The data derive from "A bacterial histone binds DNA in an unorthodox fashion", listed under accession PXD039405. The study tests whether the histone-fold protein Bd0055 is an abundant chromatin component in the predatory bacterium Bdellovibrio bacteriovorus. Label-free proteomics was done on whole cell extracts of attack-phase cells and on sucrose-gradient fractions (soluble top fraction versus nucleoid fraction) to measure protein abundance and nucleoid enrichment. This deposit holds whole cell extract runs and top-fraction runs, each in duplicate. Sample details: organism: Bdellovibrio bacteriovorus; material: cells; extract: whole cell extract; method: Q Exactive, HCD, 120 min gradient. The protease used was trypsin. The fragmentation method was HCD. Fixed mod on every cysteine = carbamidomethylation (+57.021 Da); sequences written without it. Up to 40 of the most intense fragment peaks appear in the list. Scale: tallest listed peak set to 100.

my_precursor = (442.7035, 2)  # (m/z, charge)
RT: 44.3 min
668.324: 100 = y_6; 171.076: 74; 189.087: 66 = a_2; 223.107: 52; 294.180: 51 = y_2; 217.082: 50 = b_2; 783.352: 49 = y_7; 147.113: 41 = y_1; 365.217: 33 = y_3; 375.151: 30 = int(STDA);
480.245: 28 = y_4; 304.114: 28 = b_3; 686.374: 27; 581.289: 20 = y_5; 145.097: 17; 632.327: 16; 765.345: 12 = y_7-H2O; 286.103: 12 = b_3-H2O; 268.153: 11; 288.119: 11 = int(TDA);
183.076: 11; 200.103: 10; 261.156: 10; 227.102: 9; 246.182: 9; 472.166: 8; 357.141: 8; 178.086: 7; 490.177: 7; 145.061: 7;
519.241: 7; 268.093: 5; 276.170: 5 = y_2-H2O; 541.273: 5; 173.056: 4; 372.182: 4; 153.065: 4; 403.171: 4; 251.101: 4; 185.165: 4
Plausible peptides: {"TDSTDAFK": "99%"}
Mods: none
Monoisotopic mass: 883.3923 Da
Explained intensity: 62%
Backbone bonds with an ion: 7 of 7
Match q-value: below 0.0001
Organism: Bdellovibrio bacteriovorus
Measured neutral mass: 883.392 Da
Order taken from the database: none